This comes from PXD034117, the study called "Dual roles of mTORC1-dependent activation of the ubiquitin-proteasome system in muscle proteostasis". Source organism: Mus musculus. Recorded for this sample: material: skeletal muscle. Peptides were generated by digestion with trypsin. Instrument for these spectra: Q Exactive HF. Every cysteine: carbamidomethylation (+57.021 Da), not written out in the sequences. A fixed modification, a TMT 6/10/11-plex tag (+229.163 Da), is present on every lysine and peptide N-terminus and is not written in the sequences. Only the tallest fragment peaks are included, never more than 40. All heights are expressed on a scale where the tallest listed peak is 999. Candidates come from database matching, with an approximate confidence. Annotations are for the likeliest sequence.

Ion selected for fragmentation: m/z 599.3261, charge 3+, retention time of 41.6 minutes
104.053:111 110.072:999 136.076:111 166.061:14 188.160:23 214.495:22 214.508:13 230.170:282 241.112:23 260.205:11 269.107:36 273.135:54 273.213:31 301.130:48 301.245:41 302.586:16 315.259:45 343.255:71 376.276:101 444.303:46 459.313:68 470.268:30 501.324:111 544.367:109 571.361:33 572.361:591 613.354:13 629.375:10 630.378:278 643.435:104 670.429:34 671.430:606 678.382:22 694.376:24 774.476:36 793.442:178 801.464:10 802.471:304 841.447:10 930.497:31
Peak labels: y1 (376.276); y4 (694.376); b1 (343.255); b2 (444.303); b3 (501.324); b4 (572.361); b5 (671.430); b6 (802.471); b7(2+) (470.268); y2-CH4SO (459.313); y4-CH4SO (630.378); y5-CH4SO (793.442); y6-CH4SO (930.497); a1 (315.259); a4 (544.367); a5 (643.435); a6 (774.476); internal MH-CO (241.112); internal MH (269.107); internal HY-CO (273.135); internal HY (301.130); M immonium (104.053); H immonium (110.072); Y immonium (136.076); tag ion (230.170)
Interpretation: LTGAVMHYGNM[+15.9949]K (fairly high, 95%)
Modified residues: oxidation on M11
Formula: C73[13C]8H132N18[15N]2O21S2
Precursor mass error: +2.1 ppm
Matched intensity: 94%
Backbone bonds with an ion: 9 of 11
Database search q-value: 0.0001